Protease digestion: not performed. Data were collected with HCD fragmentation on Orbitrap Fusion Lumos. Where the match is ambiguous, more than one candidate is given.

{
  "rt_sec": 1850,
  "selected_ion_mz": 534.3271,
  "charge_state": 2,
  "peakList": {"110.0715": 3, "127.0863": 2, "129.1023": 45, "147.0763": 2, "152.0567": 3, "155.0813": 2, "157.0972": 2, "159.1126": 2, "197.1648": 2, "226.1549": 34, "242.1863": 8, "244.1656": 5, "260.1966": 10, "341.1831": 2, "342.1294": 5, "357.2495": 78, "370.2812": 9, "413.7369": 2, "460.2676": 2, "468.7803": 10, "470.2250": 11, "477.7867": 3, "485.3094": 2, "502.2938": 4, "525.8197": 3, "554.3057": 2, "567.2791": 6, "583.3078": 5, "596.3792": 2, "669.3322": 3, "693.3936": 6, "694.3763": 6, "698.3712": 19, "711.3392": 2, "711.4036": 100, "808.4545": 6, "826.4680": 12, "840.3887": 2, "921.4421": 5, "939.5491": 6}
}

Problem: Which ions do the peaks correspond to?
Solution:
  260.1966 y2
  357.2495 y3
  698.3712 y6
  826.4680 y7
  413.7369 y7 2+
  939.5491 y8
  242.1863 b2
  370.2812 b3
  596.3792 b5
  711.4036 b6
  808.4545 b7
  468.7803 b8 2+
  583.3078 y5-H2O
  693.3936 b6-H2O
  694.3763 b6-NH3
  460.2676 b8-NH3 2+
  226.1549 internal KP
  341.1831 internal DPK
  342.1294 internal PED
  470.2250 internal KPED
  567.2791 internal PEDPK

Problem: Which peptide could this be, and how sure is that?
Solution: KLKPEDPKL
Certainty: firm
Not ruled out: nothing close

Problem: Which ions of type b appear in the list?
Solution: b2, b3, b5, b6, b7 and b8.